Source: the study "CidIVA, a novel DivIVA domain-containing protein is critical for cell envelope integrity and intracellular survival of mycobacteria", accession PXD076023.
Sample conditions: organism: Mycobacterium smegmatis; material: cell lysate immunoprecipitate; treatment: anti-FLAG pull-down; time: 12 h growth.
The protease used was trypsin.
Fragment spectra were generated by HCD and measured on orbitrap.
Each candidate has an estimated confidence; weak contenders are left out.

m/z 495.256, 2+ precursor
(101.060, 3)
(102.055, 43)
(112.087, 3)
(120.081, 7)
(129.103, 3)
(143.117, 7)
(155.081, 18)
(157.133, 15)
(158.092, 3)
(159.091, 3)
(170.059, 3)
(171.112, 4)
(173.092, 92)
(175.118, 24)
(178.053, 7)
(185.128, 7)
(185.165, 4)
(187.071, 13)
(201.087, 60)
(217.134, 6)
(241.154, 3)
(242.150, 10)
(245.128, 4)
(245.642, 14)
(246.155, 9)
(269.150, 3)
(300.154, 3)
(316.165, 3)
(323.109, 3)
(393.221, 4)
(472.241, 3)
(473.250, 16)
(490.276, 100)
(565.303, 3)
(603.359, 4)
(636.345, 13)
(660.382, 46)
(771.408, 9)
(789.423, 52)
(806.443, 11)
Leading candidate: AEQ(+0.98)GLPFAR
Certainty: very strong, 99%
Next best: nothing close
Monoisotopic mass: 988.4978 Da | Backbone bonds with an ion: 7 of 8 | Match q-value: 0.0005 | Neutral mass: 988.497 Da | Order not fixed by the main ion series: A1-E2
Explained peaks: 490.28 is y4, 173.09 is a2, 201.09 is b2, 789.42 is y7, 660.38 is y6, 102.06 is imm(E), 175.12 is y1, 473.25 is y4-NH3, 245.64 is y4^2, 187.07 is int Q(+0.98)G, 246.16 is y2, 143.12 is int GL-CO, 120.08 is imm(F), 217.13 is int PF-CO, 393.22 is y3, 603.36 is y5, 245.13 is int PF, 171.11 is int GL, 316.17 is int PFA, 112.09 is imm(R-NH3), 300.15 is int Q(+0.98)GL, 158.09 is y1-NH3